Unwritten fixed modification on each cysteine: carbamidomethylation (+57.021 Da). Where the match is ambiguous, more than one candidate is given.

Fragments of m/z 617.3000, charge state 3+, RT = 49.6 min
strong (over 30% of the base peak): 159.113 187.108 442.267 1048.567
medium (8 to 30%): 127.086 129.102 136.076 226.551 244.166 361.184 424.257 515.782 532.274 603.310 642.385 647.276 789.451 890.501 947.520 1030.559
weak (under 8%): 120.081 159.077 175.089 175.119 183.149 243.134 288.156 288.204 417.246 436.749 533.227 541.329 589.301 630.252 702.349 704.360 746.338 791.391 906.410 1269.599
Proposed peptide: AMEKLEIEDSTADELR
Confidence: fairly high
Runners-up: none
Modified residues: none
Monoisotopic mass: 1848.8775 Da
Precursor mass error: +0.4 ppm
Explained intensity: 11%
Bond coverage: 9 of 15
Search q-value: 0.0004
Stretches of unproven order: A1-E6, I7-E8
Fragment assignments:
175.089  a2
175.119  y1
288.204  y2
417.246  y3
532.274  y4
603.310  y5
702.349  b6
704.360  y6
791.391  y7
906.410  y8
Probably mixed in: SVTGTFTVPTPK (2+, m/z 617.84): b2 187.108, y2 244.166, b3 288.156, y4 442.267, y6 642.385, y7 789.451, y8 890.501, y9 947.520, y10 1048.567

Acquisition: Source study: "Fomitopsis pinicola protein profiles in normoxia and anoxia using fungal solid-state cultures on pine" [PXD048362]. The sample was sourced from Fomitopsis pinicola. Proteolysis: trypsin. Instrument = Orbitrap Exploris 480.